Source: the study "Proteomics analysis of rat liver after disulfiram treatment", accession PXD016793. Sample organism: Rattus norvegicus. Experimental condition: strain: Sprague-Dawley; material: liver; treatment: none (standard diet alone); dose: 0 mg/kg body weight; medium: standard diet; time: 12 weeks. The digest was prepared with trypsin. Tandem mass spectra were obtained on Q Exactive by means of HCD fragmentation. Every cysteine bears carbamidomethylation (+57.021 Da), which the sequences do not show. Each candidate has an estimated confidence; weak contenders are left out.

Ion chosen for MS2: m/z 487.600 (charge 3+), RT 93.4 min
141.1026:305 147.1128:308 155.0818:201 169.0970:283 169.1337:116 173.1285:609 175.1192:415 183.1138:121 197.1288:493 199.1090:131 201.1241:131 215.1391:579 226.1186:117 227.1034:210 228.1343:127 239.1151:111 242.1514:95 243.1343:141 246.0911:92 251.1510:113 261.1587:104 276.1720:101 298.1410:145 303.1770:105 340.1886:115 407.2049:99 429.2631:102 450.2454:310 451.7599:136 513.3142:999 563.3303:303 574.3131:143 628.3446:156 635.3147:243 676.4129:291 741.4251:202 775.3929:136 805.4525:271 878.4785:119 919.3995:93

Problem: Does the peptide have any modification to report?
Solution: No modifications to list.

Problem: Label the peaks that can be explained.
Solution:
y1 +R	175.1192
y4 +PQL	513.3142
y5 +D	628.3446
y6 +L	741.4251
y7 +H	878.4785
y10++ +PAT	574.3131
b2 +EI	243.1343
a2	215.1391
internal-PATH	407.2049
internal-PATHLD	635.3147

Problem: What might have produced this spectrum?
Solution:
1. EIAPATHLDPQLR [near certain]

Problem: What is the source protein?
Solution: Pyruvate carboxylase, mitochondrial (Pc, P52873), residues 276 to 288.

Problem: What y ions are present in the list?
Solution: y1, y4, y5, y6, y7 and y10.

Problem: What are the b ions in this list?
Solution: b2.

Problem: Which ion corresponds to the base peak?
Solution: The signal at m/z 513.3142 is annotated y4: the last 4 residues (PQLR), charge 1+.